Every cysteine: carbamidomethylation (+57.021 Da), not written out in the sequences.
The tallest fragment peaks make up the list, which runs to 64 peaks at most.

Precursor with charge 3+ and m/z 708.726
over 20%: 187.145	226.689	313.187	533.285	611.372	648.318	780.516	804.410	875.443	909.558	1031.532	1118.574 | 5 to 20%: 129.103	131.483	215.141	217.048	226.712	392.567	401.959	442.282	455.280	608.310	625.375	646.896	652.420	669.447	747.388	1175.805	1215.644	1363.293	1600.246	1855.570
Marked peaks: y5 at 533.285 | y6 +D at 648.318 | y7 +V at 747.388 | y8 +G at 804.410 | y9 +A at 875.443 | y11 +GV at 1031.532 | y12 +S at 1118.574 | y13^2+ +P at 608.310 | b2 +TL at 215.141 | b4 +AR at 442.282 | b6 +PL at 652.420 | b7 +K at 780.516 | b8 +E at 909.558 | b8^2+ at 455.280 | b12^2+ at 625.375 | a2 at 187.145
First choice: TLARPLKEPSGVAGVDGMLGR (confidence 99%)
Theoretical neutral mass: 2123.1521 Da | Explained intensity: 66% | From protein: ATP-dependent RNA helicase DDX54 (DDX54, Q8TDD1) | Protein positions: 462-482 | Precursor neutral mass: 2123.156 Da | Specificity: one end was not made by the enzyme

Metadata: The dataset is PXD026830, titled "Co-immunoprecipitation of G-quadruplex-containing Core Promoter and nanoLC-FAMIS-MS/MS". Sample source (organism): Homo sapiens. Recorded for this sample: strain: HEK293T; material: nuclear extract; extract: pull-down with biotinylated G4-containing core promoter DNA; treatment: vehicle (DMSO). Protease: trypsin. The measurements used Orbitrap Exploris 480 as the mass spectrometer and HCD for fragmentation.